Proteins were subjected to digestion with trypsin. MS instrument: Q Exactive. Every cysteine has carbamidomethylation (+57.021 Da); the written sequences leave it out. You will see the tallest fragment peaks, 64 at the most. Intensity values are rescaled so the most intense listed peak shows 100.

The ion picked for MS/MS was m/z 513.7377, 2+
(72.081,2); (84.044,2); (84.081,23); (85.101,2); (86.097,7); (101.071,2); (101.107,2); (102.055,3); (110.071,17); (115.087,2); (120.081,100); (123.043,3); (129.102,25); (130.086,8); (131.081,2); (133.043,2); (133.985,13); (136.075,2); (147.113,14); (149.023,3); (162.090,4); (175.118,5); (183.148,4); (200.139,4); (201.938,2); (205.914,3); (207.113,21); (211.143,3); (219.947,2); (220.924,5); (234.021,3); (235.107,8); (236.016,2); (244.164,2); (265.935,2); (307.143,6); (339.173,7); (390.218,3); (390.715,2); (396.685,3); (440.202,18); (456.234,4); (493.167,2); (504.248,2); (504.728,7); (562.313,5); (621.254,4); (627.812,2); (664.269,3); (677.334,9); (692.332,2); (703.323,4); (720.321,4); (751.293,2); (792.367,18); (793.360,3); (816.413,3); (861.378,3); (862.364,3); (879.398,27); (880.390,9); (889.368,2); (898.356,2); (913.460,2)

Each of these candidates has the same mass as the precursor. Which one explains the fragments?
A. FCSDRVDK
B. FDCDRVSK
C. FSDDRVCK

Select C (FSDDRVCK).

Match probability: 99%
What each peak is:
147.113: y(1)
307.143: y(2)
562.313: y(4)
677.334: y(5)
339.173: y(5)^2
792.367: y(6)
396.685: y(6)^2
879.398: y(7)
440.202: y(7)^2
235.107: b(2)
621.254: b(5)
720.321: b(6)
129.102: y(1)-H2O
130.086: y(1)-NH3
861.378: y(7)-H2O
207.113: a(2)
692.332: a(6)
504.728: prec-H2O^2
72.081: imm V
84.081: imm K-NH3
101.107: imm K
120.081: imm F
133.043: imm C(cam)